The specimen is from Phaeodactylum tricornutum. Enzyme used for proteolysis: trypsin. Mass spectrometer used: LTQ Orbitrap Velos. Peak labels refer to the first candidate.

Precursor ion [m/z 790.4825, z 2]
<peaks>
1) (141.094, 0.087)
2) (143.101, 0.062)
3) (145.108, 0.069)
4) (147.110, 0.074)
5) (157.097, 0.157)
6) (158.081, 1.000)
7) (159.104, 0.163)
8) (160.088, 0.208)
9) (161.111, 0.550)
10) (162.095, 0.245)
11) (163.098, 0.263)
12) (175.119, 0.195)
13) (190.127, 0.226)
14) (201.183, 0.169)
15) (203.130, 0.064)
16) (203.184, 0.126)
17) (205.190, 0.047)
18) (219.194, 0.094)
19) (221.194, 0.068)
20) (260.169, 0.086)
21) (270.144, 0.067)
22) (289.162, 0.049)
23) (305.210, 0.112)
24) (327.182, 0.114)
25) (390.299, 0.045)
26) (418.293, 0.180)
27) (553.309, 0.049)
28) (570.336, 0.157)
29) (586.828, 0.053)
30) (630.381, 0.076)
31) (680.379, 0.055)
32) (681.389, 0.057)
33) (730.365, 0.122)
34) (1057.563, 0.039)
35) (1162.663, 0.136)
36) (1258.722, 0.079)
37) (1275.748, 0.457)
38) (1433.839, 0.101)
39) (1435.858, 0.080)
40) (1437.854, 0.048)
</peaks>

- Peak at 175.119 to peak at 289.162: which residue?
  A gap of 114.043 fits asparagine (N), residue mass 114.043.

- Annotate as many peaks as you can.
  y1 175.119; y2 289.162; y5 570.336; y6 730.365; y7 1162.663; b1 418.293; y5-NH3 553.309; a1 390.299; tag ion 305.210

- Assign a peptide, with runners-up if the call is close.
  {"(+304.21)-IK(+304.21)C(+57.02)PALNR": "very high"}